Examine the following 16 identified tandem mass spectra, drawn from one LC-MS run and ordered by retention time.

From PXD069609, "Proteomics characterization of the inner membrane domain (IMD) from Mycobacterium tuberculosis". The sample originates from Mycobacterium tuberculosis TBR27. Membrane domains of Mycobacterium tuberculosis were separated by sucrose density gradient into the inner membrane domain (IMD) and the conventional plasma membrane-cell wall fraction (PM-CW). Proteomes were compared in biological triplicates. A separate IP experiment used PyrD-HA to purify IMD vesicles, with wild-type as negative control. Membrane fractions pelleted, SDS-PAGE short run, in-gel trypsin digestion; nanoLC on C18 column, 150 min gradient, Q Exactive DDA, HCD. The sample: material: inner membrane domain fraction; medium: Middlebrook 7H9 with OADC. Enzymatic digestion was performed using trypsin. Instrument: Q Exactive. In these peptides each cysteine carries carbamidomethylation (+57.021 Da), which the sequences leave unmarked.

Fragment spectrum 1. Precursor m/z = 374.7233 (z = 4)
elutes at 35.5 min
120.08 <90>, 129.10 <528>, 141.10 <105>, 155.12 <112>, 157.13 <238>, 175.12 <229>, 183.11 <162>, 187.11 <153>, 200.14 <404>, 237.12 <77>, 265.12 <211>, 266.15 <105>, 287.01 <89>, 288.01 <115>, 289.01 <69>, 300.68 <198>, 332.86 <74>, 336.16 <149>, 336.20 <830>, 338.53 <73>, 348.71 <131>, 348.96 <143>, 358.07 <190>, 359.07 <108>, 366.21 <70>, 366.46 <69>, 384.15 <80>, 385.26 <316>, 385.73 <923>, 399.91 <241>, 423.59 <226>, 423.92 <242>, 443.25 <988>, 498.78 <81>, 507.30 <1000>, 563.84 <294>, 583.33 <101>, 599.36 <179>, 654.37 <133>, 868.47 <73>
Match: NLAAIKDVAARPTR (99%)
Share of listed intensity explained: 65%
Bonds covered: 9 of 13
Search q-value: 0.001
Protein's organism: Mycobacterium tuberculosis
Peak annotations: {"y1": 175.12, "a2": 200.14, "y5^2+": 300.68, "y6^2+": 336.20, "y9^3+": 338.53, "y7^2+": 385.73, "y11^3+": 399.91, "y12^3+": 423.59, "y12^3+ isotope": 423.92, "y8^2+": 443.25, "y9-17^2+": 498.78, "y9^2+": 507.30, "y10^2+": 563.84, "y5-17": 583.33, "y11^2+": 599.36, "y6-17": 654.37, "y8-17": 868.47}

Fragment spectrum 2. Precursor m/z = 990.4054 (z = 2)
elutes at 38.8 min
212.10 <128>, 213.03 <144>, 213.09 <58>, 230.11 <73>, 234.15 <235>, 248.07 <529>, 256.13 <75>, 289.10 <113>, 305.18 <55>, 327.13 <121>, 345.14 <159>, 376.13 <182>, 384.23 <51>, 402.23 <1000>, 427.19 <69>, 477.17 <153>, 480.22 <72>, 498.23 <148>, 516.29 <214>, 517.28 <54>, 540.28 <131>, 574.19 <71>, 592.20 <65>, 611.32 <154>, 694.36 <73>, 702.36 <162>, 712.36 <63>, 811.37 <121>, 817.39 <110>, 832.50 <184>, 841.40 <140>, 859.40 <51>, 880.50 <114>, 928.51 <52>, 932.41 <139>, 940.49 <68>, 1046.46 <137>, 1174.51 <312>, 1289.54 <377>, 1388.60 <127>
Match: SCQTDVDGANDDWNPASK (99%)
Share of listed intensity explained: 70%
Bonds covered: 13 of 17
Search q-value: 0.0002
Protein's organism: Mycobacterium tuberculosis
Peak annotations: {"int(NP)": 212.10, "int(QT)": 230.11, "y2": 234.15, "b2": 248.07, "int(PAS)": 256.13, "int(CQ)": 289.10, "y3": 305.18, "int(QTD-18)": 327.13, "int(QTD)": 345.14, "b3": 376.13, "y4-18": 384.23, "y4": 402.23, "b4": 477.17, "b5-18": 574.19, "b5": 592.20, "y6": 702.36, "y7": 817.39, "y8": 932.41, "y9": 1046.46, "y11": 1174.51, "y12": 1289.54, "y13": 1388.60}

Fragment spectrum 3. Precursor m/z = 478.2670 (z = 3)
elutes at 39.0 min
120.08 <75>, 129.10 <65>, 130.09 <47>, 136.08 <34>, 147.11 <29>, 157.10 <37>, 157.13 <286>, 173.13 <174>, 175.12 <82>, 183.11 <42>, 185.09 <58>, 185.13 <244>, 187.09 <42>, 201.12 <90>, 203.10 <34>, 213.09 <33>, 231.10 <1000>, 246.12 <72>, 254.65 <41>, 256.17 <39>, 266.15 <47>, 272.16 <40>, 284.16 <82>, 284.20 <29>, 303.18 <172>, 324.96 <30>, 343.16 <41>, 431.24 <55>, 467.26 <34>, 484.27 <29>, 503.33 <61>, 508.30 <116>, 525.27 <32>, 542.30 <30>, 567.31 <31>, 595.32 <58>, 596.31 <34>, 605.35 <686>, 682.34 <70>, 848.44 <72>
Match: ALVTTVGADPPHVR (90%)
Share of listed intensity explained: 55%
Bonds covered: 6 of 13
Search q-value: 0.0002
Protein's organism: Mycobacterium tuberculosis
Peak annotations: {"int(VG-28)": 129.10, "int(VG)": 157.10, "a2": 157.13, "int(VT-28)": 173.13, "y1": 175.12, "int(VT-18)": 183.11, "int(DP-28)": 185.09, "b2": 185.13, "int(VT)": 201.12, "int(TT)": 203.10, "int(DP)": 213.09, "y4^2+": 254.65, "b3": 284.20, "y5^2+": 303.18, "int(VGAD)": 343.16, "int(PPHV)": 431.24, "y4": 508.30, "y5": 605.35, "y8": 848.44}

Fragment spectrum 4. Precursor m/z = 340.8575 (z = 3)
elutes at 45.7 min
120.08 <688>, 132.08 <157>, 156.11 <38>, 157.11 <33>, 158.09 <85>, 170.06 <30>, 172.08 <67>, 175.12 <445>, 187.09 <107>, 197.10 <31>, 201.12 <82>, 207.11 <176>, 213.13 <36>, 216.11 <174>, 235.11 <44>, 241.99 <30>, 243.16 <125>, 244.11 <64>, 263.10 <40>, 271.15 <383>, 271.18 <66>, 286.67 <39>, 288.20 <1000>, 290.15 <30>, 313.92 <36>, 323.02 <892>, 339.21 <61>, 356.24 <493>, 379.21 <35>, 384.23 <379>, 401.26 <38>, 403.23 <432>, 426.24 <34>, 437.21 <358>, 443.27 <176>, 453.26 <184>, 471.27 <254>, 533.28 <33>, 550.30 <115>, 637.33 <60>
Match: RGGLSFDLR (99%)
Share of listed intensity explained: 70%
Bonds covered: 6 of 8
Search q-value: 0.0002
Protein's organism: Mycobacterium tuberculosis
Peak annotations: {"imm. F": 120.08, "y1-18": 157.11, "y1-17": 158.09, "y1": 175.12, "b2-17": 197.10, "int(LS)": 201.12, "int(SF-28)": 207.11, "int(SF)": 235.11, "a3": 243.16, "int(FD)": 263.10, "b3": 271.15, "y2-17": 271.18, "y2": 288.20, "a4": 356.24, "b4": 384.23, "y3": 403.23, "a5": 443.27, "b5-18": 453.26, "b5": 471.27, "y4": 550.30, "y5": 637.33}

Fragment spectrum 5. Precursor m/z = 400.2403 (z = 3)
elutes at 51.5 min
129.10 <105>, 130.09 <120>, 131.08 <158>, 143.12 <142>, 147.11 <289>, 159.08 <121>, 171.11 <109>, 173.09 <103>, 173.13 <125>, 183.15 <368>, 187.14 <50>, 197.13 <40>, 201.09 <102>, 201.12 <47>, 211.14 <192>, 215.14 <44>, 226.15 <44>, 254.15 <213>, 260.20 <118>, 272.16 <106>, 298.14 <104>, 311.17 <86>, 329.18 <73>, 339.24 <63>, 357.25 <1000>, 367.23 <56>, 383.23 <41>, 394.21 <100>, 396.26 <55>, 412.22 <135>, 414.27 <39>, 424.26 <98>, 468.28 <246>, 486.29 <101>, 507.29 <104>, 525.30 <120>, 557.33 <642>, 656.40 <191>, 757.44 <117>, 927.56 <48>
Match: GTLGLTVAEPIK (99%)
Share of listed intensity explained: 90%
Bonds covered: 10 of 11
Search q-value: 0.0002
Protein's organism: Mycobacterium tuberculosis
Peak annotations: {"y1-18": 129.10, "y1-17": 130.09, "a2": 131.08, "int(LG-28)": 143.12, "y1": 147.11, "b2": 159.08, "int(LG)": 171.11, "int(AE-28)": 173.09, "int(TV-28)": 173.13, "int(PI-28)": 183.15, "int(TL-28)": 187.14, "int(TL-18)": 197.13, "int(AE)": 201.09, "int(TV)": 201.12, "int(PI)": 211.14, "int(TL)": 215.14, "b3-18": 254.15, "y2": 260.20, "b3": 272.16, "int(AEP)": 298.14, "b4-18": 311.17, "b4": 329.18, "y3-18": 339.24, "y3": 357.25, "b5-18": 424.26, "y4-18": 468.28, "y4": 486.29, "b6-18": 525.30, "y5": 557.33, "y6": 656.40, "y7": 757.44, "y9": 927.56}

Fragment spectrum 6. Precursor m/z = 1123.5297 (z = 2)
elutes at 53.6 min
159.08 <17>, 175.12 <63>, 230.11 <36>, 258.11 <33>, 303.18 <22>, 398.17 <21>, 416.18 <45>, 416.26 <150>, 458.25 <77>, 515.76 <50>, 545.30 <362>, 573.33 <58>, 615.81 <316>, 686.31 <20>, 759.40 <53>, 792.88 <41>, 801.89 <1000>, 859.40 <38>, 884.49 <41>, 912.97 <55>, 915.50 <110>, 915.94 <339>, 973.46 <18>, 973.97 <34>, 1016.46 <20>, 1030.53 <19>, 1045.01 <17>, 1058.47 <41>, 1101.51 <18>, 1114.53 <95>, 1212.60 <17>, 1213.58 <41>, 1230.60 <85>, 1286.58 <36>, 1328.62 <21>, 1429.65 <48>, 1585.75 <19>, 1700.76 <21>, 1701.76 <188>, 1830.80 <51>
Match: SAAADIDGVTDAEDRVDELGAR (99%)
Share of listed intensity explained: 89%
Bonds covered: 14 of 21
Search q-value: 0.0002
Peak annotations: {"b2": 159.08, "y1": 175.12, "b3": 230.11, "int(AAD)": 258.11, "y3": 303.18, "b5-18": 398.17, "b5": 416.18, "y4": 416.26, "y5": 545.30, "y11^2+": 615.81, "y7": 759.40, "y15-18^2+": 792.88, "y15^2+": 801.89, "y16^2+": 859.40, "y8": 915.50, "y17^2+": 915.94, "y18^2+": 973.46, "y18^2+ isotope": 973.97, "b11": 1016.46, "y9": 1030.53, "parent-18^2+": 1114.53, "y11-18": 1212.60, "y11-17": 1213.58, "y11": 1230.60, "y12-17": 1328.62, "y13-17": 1429.65, "y15-17": 1585.75, "y16-17": 1700.76, "b17": 1701.76, "b18": 1830.80}

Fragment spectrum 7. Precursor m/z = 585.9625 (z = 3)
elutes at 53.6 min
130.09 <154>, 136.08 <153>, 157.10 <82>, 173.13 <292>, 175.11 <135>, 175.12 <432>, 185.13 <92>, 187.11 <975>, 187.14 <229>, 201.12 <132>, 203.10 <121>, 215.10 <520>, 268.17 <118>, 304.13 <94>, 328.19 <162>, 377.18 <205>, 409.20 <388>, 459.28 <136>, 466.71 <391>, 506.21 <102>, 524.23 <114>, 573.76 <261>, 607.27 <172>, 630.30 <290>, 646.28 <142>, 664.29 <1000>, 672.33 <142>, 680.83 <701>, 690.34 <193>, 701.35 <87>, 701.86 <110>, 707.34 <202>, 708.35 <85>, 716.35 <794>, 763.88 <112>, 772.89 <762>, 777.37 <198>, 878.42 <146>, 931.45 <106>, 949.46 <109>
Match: TTGTYLAVATIGTESDR (99%)
Share of listed intensity explained: 36%
Bonds covered: 11 of 16
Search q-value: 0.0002
Protein's organism: Mycobacterium tuberculosis
Peak annotations: {"imm. Y": 136.08, "a2": 175.11, "y1": 175.12, "b2": 203.10, "y3": 377.18, "y9-17^2+": 466.71, "y4": 506.21, "b5": 524.23, "y5": 607.27, "y6-18": 646.28, "y6": 664.29, "b7-18": 690.34, "b7": 708.35, "y7": 777.37, "y8": 878.42, "y9-18": 931.45, "y9": 949.46}

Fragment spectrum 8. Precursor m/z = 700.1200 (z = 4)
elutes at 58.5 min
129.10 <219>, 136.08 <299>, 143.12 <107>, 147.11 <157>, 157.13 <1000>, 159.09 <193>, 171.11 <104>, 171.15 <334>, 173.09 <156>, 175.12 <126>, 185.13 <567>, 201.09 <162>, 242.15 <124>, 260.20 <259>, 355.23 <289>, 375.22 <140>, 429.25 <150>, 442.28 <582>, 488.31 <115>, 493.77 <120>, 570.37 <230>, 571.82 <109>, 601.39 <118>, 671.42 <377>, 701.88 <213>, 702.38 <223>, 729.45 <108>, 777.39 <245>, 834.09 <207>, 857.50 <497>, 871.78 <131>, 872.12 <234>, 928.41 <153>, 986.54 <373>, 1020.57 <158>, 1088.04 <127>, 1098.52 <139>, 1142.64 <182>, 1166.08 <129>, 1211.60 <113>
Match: AILGIGVGEREGNEPYGVEWTKPVAR (90%)
Share of listed intensity explained: 71%
Bonds covered: 12 of 25
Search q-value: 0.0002
Protein's organism: Mycobacterium tuberculosis
Peak annotations: {"imm. Y": 136.08, "int(LG-28)": 143.12, "a2": 157.13, "imm. W": 159.09, "int(LG)": 171.11, "y1": 175.12, "b2": 185.13, "b4": 355.23, "y7^2+": 429.25, "y4": 442.28, "y8^2+": 493.77, "y5": 570.37, "y10^2+": 571.82, "y6": 671.42, "y12^2+": 701.88, "y12^2+ isotope": 702.38, "y21^3+": 777.39, "y23^3+": 834.09, "y7": 857.50, "y24^3+": 871.78, "y24^3+ isotope": 872.12, "y8": 986.54, "y10": 1142.64}

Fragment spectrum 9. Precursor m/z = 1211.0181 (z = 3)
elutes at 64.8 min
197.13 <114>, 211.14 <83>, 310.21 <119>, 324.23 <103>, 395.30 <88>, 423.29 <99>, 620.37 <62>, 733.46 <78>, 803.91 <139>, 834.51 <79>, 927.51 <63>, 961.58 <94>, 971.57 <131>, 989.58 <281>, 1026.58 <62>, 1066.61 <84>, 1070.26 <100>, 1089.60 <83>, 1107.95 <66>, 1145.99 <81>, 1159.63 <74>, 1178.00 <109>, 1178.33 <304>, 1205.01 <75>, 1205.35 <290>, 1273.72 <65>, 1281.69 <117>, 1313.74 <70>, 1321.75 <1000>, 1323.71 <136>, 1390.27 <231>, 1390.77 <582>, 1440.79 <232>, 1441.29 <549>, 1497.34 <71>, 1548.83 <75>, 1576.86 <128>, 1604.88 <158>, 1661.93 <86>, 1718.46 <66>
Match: VPLIGGTITHPVQGEAAAGVVLLRPASPGTGVIAGGAAR (90%)
Share of listed intensity explained: 84%
Bonds covered: 12 of 38
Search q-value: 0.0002
Protein's organism: Mycobacterium tuberculosis
Peak annotations: {"b2": 197.13, "int(PL)": 211.14, "b3": 310.21, "int(PLI)": 324.23, "a4": 395.30, "b4": 423.29, "b7-18": 620.37, "b8-18": 733.46, "b9-18": 834.51, "a10": 961.58, "b10-18": 971.57, "b10": 989.58, "y12": 1026.58, "y24^2+": 1066.61, "y36^3+": 1107.95, "y26^2+": 1159.63, "y38^3+": 1178.00, "y38^3+ isotope": 1178.33, "parent-18^3+": 1205.01, "parent-17^3+": 1205.35, "y15": 1281.69, "b13": 1313.74, "y29^2+": 1321.75, "y30^2+": 1390.27, "y30^2+ isotope": 1390.77, "y31^2+": 1440.79, "y31^2+ isotope": 1441.29, "y32^2+": 1497.34, "y35^2+": 1604.88}

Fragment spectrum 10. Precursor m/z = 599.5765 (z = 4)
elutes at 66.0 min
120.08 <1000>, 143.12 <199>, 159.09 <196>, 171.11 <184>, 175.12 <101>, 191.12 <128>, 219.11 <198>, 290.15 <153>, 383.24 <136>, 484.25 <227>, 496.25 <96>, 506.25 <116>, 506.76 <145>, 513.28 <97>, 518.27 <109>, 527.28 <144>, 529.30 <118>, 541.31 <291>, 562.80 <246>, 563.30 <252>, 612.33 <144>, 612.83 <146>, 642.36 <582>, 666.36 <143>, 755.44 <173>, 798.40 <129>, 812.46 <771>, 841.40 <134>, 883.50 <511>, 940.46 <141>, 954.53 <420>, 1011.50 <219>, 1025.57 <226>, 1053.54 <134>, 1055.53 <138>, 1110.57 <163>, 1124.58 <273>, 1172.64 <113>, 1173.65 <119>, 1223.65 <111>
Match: LGLVGHGFGGSAAVFAAAGLTGTHVK (90%)
Share of listed intensity explained: 77%
Bonds covered: 12 of 25
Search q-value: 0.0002
Protein's organism: Mycobacterium tuberculosis
Peak annotations: {"imm. F": 120.08, "a2": 143.12, "b2": 171.11, "int(FA-28)": 191.12, "int(FA)": 219.11, "int(FAA)": 290.15, "y3": 383.24, "y11^2+": 513.28, "b12-18^2+": 518.27, "b12^2+": 527.28, "y5": 541.31, "b13^2+": 562.80, "b13^2+ isotope": 563.30, "b14^2+": 612.33, "b14^2+ isotope": 612.83, "y6": 642.36, "y7": 755.44, "y8": 812.46, "y9": 883.50, "y10": 954.53, "y11": 1025.57, "b12": 1053.54, "b13": 1124.58, "y12": 1172.64, "y12 isotope": 1173.65, "b14": 1223.65}

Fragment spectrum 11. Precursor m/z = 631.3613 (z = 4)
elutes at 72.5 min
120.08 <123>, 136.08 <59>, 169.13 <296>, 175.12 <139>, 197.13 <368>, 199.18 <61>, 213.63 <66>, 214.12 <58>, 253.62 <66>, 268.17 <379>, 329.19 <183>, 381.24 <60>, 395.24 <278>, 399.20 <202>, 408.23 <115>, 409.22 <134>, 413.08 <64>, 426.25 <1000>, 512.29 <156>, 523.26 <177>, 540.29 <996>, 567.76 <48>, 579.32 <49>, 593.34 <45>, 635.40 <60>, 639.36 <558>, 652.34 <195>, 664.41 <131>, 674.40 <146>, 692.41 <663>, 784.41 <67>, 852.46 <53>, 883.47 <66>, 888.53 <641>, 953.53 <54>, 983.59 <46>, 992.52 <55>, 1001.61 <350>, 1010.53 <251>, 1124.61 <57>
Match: LALHTGVPVIPVAMIGTNVVNPPGR (99%)
Share of listed intensity explained: 88%
Bonds covered: 13 of 24
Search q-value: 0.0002
Protein's organism: Mycobacterium tuberculosis
Peak annotations: {"int(VP-28)": 169.13, "y1": 175.12, "int(VP)": 197.13, "y4^2+": 213.63, "int(NV)": 214.12, "int(PVA)": 268.17, "y3": 329.19, "b8^2+": 395.24, "int(PVAM)": 399.20, "y4-18": 408.23, "y4-17": 409.22, "y4": 426.25, "int(PVAMI)": 512.29, "y5-17": 523.26, "y5": 540.29, "b6": 593.34, "y6": 639.36, "a7": 664.41, "b7-18": 674.40, "b7": 692.41, "y8": 852.46, "b9": 888.53, "y9": 953.53, "y10-18": 992.52, "b10": 1001.61, "y10": 1010.53}

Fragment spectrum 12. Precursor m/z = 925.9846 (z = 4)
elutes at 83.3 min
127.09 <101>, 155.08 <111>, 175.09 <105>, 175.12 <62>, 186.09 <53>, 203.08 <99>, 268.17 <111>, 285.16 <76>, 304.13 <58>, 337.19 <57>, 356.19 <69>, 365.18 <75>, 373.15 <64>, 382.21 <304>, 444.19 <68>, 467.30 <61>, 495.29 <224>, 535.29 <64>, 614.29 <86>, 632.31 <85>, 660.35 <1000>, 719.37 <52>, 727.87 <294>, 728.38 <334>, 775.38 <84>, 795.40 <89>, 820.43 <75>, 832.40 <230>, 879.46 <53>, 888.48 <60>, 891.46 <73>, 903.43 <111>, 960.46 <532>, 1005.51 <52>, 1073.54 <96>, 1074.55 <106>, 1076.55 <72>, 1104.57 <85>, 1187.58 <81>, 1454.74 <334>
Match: AMTSAGLIDIAPHQISSVAANVVPGLNLGAGDPMSGLR (90%)
Share of listed intensity explained: 86%
Bonds covered: 13 of 37
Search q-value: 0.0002
Protein's organism: Mycobacterium tuberculosis
Peak annotations: {"int(PG-28)": 127.09, "int(PG)": 155.08, "a2": 175.09, "y1": 175.12, "int(AN)": 186.09, "b2": 203.08, "int(PGL)": 268.17, "int(ANV)": 285.16, "b3": 304.13, "int(VAAN)": 356.19, "b4-18": 373.15, "int(PGLN)": 382.21, "b5-18": 444.19, "int(PGLNL)": 495.29, "b7-18": 614.29, "b7": 632.31, "y6": 660.35, "y15^2+": 727.87, "y15^2+ isotope": 728.38, "y7": 775.38, "b16-17^2+": 795.40, "y8": 832.40, "y9": 903.43, "y10": 960.46, "y11": 1073.54, "b22^2+": 1074.55, "y12": 1187.58, "y15": 1454.74}

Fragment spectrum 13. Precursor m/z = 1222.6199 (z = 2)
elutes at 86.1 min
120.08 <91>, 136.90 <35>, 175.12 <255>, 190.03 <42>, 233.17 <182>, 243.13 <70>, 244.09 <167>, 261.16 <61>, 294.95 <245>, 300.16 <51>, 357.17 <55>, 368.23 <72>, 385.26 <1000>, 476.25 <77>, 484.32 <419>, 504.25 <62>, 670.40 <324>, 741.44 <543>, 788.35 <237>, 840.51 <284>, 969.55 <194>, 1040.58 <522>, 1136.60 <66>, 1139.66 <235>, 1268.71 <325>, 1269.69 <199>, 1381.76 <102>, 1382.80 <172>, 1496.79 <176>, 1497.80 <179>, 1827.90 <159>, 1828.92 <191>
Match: FLGGELSDEDLEVAEVAWVPIR (99%)
Share of listed intensity explained: 82%
Bonds covered: 13 of 21
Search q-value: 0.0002
Protein's organism: Mycobacterium tuberculosis
Peak annotations: {"imm. F": 120.08, "y1": 175.12, "a2": 233.17, "int(EL)": 243.13, "int(GGE)": 244.09, "b2": 261.16, "int(GEL)": 300.16, "int(LGGE)": 357.17, "y3-17": 368.23, "y3": 385.26, "a5": 476.25, "y4": 484.32, "b5": 504.25, "y5": 670.40, "y6": 741.44, "y7": 840.51, "y8": 969.55, "y9": 1040.58, "y10": 1139.66, "y11": 1268.71, "y11 isotope": 1269.69, "y16": 1827.90, "y16 isotope": 1828.92}

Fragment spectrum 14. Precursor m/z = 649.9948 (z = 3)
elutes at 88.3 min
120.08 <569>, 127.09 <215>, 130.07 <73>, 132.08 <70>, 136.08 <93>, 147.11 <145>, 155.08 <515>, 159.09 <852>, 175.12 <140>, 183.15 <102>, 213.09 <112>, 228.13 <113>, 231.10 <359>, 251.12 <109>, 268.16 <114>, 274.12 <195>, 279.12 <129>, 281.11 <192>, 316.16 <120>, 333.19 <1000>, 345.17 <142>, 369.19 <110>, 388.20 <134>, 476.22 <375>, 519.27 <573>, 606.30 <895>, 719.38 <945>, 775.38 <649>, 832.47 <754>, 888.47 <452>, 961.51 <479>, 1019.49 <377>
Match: GPLSTEEATTELLSWWK (99%)
Share of listed intensity explained: 66%
Bonds covered: 9 of 16
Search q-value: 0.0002
Peak annotations: {"a2": 127.09, "y1": 147.11, "b2": 155.08, "imm. W": 159.09, "int(TE-18)": 213.09, "int(TE)": 231.10, "b3": 268.16, "int(SW)": 274.12, "y2-17": 316.16, "y2": 333.19, "y3": 519.27, "y4": 606.30, "y5": 719.38, "y6": 832.47, "y7": 961.51}

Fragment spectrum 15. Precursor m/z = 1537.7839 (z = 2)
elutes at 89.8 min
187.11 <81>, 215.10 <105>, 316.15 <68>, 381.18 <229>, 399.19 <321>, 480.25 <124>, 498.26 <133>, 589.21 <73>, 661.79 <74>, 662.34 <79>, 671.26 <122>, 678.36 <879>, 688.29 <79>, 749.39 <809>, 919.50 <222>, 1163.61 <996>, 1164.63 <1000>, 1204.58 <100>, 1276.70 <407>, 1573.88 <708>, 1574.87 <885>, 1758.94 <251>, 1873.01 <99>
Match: DVTTVCAGWNVLGQPTVLPFGIAPTGFTR (90%)
Share of listed intensity explained: 89%
Bonds covered: 11 of 28
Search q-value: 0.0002
Protein's organism: Mycobacterium tuberculosis
Peak annotations: {"a2": 187.11, "b2": 215.10, "b3": 316.15, "b4-18": 399.19, "y4": 480.25, "b5-18": 498.26, "y6": 678.36, "y7": 749.39, "y9": 919.50, "y11": 1163.61, "y22^2+": 1164.63, "y12": 1276.70, "y15": 1573.88, "y15 isotope": 1574.87, "y17": 1758.94}

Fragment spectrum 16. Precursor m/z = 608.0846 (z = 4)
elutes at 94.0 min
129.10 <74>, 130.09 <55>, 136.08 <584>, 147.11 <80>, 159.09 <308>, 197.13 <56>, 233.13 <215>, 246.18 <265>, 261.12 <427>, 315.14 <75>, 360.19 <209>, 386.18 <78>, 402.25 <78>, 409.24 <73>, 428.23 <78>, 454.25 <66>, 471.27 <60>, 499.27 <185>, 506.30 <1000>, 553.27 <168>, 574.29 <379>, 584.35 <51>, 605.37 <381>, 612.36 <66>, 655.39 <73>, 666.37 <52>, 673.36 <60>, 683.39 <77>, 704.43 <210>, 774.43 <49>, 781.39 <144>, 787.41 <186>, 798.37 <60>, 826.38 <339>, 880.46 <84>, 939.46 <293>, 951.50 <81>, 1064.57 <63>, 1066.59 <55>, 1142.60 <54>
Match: LGWAALAVGTSHAVLDYVVPYVK (90%)
Share of listed intensity explained: 68%
Bonds covered: 10 of 22
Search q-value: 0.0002
Peak annotations: {"y1-18": 129.10, "y1-17": 130.09, "imm. Y": 136.08, "y1": 147.11, "imm. W": 159.09, "int(VP)": 197.13, "int(PY-28)": 233.13, "y2": 246.18, "int(PY)": 261.12, "int(GWA)": 315.14, "int(VPY)": 360.19, "int(GWAA)": 386.18, "y3": 409.24, "b4": 428.23, "a5": 471.27, "b5": 499.27, "y4": 506.30, "a6": 584.35, "y5": 605.37, "b6": 612.36, "a7": 655.39, "b7": 683.39, "y6": 704.43}
Further peaks fit a co-eluting peptide: FRTEYEIVNVGDINR (3+, m/z 608.98): y3 402.25, y5 574.29, y6 673.36, y7 787.41, b6 826.38, b7 939.46